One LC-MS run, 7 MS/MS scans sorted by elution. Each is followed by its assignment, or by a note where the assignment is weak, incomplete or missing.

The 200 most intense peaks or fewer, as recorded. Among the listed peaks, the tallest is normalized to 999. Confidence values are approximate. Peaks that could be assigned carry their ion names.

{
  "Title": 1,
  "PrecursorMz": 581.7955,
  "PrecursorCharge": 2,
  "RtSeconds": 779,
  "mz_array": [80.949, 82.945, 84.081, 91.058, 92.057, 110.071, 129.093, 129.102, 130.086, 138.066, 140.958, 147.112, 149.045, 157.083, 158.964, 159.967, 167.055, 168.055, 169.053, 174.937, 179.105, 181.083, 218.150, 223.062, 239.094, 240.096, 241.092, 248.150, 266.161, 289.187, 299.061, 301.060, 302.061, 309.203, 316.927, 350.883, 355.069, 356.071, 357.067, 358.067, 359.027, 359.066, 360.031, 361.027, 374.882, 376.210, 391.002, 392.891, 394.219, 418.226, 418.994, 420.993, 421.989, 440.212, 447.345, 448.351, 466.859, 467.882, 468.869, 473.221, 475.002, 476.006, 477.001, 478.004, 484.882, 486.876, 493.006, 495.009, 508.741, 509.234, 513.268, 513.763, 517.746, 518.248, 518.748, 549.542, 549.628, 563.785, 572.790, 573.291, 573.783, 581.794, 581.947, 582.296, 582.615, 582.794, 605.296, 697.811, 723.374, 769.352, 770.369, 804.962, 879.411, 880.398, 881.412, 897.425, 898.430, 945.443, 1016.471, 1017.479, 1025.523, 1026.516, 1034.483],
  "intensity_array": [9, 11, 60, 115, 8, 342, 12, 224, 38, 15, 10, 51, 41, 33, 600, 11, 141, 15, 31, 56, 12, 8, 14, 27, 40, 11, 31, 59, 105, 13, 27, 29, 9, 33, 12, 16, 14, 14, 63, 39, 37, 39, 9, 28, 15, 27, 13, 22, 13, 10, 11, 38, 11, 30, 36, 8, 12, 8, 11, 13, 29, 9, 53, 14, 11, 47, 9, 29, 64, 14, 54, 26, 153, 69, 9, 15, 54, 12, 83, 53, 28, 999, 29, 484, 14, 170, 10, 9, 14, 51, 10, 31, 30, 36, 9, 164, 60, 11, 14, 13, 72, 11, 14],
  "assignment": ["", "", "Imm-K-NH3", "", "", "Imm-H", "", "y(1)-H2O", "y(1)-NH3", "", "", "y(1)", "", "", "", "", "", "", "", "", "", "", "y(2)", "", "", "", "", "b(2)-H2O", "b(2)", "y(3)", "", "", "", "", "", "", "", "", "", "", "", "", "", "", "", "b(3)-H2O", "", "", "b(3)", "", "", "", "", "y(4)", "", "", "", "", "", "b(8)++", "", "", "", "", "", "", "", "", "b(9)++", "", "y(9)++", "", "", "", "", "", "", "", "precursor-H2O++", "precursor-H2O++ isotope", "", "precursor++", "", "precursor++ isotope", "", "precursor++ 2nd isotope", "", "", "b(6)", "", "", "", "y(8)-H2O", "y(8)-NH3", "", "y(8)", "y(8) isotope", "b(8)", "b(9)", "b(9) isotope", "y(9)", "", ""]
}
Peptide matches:
1) HKQSLEEAAK, carrying a sodium ion in place of a proton (+21.982 Da) at an undetermined site (0.90)

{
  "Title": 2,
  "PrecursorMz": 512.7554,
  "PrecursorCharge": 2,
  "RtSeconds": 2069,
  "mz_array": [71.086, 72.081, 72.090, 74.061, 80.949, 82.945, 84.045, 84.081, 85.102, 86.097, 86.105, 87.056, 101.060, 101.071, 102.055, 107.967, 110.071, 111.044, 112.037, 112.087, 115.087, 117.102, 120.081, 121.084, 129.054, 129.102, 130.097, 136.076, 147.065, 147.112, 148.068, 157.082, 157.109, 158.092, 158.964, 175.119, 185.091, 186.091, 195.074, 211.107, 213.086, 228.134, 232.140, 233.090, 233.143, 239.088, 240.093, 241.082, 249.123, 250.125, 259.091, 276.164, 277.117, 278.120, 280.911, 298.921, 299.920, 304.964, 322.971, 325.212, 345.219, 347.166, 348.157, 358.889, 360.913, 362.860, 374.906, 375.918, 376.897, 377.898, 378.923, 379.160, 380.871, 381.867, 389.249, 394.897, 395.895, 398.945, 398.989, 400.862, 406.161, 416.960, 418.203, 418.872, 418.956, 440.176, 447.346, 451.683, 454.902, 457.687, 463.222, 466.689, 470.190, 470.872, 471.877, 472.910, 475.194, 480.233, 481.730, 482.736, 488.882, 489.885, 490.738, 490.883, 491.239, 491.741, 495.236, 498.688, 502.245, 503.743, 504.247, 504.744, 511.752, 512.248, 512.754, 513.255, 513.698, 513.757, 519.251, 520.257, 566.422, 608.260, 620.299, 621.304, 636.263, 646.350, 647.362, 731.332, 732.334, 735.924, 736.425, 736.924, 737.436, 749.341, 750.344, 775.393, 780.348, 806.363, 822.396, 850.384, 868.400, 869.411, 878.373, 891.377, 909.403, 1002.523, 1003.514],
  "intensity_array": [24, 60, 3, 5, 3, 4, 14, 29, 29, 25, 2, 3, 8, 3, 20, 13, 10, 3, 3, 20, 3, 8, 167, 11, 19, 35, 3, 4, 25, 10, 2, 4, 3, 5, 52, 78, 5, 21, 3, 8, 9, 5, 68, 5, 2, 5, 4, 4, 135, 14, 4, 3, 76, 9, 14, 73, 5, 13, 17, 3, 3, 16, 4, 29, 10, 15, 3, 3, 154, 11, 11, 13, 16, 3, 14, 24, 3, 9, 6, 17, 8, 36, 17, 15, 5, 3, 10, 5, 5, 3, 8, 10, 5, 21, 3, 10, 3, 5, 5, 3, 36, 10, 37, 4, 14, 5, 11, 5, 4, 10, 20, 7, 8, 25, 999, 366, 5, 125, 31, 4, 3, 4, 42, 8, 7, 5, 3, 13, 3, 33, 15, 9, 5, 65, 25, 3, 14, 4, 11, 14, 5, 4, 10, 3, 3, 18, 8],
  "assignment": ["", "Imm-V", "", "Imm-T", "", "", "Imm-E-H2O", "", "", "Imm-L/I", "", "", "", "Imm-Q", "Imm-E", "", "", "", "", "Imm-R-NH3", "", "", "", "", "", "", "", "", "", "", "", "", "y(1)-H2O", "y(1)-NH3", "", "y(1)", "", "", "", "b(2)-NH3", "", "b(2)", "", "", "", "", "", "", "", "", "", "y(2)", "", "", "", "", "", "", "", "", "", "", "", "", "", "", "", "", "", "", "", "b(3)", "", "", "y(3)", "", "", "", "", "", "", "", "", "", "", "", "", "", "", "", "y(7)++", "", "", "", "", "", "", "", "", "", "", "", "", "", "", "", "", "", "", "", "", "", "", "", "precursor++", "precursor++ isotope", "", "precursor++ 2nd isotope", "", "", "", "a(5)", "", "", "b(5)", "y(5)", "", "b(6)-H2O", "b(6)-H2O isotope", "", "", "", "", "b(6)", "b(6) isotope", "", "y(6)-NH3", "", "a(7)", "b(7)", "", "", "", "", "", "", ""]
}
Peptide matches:
1) VQEQELTR with a sodium ion in place of a proton (+21.982 Da); the site is not settled (0.90)

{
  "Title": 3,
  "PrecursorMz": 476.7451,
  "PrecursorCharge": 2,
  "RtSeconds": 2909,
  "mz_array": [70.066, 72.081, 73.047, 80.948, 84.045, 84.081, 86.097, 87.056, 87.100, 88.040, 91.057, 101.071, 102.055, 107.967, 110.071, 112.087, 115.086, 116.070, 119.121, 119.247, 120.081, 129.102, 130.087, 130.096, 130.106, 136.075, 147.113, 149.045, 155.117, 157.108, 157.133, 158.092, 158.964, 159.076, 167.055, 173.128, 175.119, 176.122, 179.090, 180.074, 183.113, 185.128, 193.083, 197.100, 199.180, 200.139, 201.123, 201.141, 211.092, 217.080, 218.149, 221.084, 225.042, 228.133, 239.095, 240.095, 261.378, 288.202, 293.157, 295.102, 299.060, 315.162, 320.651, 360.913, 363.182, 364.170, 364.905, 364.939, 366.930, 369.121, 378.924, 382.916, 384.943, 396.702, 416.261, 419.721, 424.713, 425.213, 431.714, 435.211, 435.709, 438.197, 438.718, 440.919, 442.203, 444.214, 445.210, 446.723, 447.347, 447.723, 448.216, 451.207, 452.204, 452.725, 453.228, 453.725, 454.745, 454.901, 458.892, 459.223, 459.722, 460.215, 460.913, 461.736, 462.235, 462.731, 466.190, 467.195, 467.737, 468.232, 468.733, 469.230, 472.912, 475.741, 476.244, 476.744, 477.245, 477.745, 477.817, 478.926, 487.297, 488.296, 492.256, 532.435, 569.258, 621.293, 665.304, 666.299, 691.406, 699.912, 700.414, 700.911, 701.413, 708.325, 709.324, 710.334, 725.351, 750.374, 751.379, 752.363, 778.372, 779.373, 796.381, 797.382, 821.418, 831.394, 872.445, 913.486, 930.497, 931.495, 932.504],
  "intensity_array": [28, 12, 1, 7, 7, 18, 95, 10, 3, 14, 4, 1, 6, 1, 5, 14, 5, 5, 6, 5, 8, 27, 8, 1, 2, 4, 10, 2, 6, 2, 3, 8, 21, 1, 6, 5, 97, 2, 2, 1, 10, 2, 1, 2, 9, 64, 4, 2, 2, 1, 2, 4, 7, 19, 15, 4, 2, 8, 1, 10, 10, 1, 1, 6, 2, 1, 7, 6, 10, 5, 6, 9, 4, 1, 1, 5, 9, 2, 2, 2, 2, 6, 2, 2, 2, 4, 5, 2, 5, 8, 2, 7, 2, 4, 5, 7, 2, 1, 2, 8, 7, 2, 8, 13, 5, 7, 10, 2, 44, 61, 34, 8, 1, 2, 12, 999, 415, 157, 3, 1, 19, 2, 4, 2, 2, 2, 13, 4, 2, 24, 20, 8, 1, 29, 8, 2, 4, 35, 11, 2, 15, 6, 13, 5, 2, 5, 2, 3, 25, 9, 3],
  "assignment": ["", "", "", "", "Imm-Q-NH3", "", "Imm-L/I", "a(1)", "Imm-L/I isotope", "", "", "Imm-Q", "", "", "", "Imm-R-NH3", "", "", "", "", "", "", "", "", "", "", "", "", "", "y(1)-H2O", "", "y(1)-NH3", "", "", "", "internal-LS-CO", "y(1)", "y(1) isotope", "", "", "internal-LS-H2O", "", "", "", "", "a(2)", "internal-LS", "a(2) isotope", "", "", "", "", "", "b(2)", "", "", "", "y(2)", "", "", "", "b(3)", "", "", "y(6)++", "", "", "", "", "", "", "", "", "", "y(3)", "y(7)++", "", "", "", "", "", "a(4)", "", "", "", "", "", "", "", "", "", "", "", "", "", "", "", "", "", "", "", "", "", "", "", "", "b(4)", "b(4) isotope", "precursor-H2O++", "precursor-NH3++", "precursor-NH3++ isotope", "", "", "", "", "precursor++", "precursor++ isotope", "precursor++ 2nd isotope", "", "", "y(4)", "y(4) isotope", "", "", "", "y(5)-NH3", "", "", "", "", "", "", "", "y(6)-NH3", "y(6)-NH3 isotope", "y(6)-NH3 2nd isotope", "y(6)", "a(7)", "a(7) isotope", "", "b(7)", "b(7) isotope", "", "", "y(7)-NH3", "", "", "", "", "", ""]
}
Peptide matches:
1) NLSEAQLR and a sodium ion in place of a proton (+21.982 Da), position not fixed by the fragments (0.90)

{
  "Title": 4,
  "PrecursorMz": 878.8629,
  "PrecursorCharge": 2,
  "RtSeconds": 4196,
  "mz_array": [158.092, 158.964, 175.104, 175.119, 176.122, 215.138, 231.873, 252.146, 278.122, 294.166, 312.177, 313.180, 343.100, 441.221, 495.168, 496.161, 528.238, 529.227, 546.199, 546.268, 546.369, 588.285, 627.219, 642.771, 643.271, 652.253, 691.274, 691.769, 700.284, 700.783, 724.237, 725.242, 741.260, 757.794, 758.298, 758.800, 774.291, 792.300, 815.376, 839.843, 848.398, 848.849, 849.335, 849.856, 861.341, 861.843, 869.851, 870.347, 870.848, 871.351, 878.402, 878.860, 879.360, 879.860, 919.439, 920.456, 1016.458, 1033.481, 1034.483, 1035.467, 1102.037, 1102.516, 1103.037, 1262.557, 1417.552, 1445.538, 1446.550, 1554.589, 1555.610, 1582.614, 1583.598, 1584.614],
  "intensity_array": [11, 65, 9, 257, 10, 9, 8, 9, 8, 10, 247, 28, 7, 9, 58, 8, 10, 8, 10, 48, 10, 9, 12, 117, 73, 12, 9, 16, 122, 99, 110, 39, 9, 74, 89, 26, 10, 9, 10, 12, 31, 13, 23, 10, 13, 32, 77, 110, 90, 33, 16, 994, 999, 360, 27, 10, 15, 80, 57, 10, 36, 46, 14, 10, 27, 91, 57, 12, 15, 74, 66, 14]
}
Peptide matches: not identified

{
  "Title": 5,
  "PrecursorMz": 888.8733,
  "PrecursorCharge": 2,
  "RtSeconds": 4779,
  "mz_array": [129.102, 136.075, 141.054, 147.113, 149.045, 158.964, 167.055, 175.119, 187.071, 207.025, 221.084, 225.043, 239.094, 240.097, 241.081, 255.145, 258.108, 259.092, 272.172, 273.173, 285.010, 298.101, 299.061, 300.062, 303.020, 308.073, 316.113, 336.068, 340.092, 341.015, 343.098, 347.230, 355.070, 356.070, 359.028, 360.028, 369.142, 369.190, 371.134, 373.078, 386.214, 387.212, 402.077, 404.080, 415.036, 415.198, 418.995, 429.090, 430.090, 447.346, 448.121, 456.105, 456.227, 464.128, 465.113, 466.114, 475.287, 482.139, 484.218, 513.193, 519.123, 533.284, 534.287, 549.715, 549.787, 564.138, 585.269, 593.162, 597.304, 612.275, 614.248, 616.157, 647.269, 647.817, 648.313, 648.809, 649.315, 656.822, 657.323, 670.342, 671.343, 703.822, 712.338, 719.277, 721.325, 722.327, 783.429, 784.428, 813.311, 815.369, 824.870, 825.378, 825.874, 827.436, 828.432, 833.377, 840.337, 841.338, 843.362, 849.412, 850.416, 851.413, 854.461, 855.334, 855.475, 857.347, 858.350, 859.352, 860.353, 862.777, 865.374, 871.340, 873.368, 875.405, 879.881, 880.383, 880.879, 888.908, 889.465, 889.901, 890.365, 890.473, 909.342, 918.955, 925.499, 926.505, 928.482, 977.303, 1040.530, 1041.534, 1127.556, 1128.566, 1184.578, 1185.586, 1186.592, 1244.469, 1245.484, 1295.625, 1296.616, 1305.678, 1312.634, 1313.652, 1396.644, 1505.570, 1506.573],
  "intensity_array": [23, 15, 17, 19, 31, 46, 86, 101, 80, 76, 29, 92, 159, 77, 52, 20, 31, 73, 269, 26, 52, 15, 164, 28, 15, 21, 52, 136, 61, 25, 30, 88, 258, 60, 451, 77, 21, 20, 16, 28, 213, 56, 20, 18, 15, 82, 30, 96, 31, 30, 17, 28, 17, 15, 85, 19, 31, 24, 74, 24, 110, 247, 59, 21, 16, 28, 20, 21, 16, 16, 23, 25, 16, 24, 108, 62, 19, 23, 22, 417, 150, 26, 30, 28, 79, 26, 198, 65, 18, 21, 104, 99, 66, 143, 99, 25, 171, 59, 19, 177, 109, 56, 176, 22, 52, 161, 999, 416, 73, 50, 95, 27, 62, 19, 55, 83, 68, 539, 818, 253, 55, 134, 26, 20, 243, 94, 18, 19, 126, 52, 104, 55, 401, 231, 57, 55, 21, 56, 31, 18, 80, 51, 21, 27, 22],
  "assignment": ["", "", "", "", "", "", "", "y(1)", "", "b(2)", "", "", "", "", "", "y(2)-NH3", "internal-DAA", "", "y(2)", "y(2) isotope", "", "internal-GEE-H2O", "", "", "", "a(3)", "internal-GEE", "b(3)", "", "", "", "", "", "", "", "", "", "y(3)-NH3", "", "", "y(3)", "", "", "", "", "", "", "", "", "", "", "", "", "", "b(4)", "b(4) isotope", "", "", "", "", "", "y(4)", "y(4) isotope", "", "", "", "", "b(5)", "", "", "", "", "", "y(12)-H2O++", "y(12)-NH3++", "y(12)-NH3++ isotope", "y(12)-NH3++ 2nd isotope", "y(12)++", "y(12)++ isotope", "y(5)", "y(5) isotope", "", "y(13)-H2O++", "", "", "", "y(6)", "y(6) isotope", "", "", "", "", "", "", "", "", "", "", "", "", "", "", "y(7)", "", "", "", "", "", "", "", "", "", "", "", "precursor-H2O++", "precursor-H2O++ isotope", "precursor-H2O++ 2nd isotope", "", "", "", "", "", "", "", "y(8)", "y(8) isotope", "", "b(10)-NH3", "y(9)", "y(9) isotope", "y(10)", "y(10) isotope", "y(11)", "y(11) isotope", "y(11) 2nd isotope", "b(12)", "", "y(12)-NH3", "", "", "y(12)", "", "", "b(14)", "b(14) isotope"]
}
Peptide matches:
1) C[+45.9877]GEEQGSDAALHFNPR (0.90)

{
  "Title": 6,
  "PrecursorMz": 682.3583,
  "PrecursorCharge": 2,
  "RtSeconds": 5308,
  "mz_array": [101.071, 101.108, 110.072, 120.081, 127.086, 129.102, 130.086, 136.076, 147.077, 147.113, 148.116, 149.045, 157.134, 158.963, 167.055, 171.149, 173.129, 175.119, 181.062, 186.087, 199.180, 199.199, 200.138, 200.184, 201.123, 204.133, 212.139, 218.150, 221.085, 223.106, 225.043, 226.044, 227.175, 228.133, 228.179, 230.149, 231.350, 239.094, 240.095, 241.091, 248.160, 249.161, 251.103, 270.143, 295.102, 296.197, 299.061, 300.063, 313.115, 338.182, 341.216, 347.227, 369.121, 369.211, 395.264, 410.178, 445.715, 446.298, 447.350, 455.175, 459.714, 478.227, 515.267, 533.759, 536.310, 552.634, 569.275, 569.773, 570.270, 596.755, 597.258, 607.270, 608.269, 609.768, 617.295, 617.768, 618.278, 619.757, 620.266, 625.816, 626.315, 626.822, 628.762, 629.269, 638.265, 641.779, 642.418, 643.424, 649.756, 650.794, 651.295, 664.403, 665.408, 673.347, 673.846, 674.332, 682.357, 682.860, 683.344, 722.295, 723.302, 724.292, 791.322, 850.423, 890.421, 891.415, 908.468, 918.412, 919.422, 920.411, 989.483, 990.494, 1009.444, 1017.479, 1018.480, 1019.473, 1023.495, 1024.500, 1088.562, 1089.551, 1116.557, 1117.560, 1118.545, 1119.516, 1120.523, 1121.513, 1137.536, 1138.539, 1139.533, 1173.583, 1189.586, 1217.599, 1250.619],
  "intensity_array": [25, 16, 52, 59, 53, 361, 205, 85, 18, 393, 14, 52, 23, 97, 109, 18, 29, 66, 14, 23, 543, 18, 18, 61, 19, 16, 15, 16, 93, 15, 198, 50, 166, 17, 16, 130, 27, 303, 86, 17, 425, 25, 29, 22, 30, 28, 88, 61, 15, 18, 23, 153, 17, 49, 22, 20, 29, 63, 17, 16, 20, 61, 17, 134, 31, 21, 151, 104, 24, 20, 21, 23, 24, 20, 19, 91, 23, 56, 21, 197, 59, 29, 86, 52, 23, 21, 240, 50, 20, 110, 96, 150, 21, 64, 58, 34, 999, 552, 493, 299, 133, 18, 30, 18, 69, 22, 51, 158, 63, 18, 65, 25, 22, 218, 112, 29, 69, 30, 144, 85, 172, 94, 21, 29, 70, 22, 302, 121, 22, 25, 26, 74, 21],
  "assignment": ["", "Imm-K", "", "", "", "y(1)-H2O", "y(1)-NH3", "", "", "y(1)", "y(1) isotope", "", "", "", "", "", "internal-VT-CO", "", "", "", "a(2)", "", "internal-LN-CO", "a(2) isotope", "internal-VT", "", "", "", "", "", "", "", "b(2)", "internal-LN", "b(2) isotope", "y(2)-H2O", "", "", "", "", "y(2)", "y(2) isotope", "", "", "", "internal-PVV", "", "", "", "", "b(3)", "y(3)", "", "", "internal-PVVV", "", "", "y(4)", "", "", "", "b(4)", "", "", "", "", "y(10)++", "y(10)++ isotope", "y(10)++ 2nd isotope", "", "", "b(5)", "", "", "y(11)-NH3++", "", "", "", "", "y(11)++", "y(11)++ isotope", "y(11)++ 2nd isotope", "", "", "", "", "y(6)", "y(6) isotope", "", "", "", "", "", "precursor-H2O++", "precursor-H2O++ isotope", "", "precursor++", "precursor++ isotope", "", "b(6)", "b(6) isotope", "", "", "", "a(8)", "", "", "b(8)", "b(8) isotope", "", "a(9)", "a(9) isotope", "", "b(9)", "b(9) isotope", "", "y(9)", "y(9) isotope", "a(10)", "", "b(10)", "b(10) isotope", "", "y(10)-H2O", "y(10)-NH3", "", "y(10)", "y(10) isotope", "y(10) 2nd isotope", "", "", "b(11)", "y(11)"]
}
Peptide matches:
1) LLNDEDPVVVTK, carrying a sodium ion in place of a proton (+21.982 Da) at an undetermined site (0.90)

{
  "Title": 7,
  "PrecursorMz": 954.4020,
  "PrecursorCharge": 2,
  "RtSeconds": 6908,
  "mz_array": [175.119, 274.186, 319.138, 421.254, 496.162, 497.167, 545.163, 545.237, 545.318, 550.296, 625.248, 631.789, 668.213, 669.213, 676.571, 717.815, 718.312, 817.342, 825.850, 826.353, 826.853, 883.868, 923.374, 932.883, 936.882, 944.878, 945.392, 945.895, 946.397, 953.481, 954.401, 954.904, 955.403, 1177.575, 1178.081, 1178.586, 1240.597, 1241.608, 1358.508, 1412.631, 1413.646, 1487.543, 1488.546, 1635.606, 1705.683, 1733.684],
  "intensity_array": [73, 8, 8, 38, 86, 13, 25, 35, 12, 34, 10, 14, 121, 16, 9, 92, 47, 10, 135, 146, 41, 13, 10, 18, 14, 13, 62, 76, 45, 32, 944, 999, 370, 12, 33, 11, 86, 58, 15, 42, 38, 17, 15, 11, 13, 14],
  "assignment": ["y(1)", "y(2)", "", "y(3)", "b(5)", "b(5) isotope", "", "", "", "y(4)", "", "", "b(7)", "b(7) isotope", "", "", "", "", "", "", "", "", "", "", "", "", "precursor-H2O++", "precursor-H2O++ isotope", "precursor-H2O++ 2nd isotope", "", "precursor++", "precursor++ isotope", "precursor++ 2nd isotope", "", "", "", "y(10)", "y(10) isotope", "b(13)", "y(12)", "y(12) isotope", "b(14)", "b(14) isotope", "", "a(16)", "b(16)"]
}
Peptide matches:
1) AADTDGDGQVNYEEFVR plus a sodium ion in place of a proton (+21.982 Da), site not determined (0.40)

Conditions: Digestion protease: trypsin. The instrument in this experiment was Q Exactive; ions were fragmented by HCD.